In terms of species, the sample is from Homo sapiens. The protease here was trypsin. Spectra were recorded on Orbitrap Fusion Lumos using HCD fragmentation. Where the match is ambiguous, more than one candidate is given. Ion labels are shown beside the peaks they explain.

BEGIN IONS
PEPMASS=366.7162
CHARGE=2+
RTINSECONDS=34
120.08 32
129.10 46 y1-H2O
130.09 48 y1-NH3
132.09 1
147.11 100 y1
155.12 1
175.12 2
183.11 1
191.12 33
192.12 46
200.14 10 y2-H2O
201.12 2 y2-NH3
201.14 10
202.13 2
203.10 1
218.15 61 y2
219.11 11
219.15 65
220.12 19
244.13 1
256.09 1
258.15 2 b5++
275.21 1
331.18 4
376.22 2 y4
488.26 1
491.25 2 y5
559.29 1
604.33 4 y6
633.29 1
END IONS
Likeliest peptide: KLDSAAK [confident]
Mods: none
Molecular formula: C31H57N9O11
Calculated monoisotopic mass: 731.4178 Da
Error: +0.1 ppm
Backbone bonds with an ion: 5 of 6
Source protein: Dynactin subunit 1 (DCTN1, Q14203)
Observed mass: 731.418 Da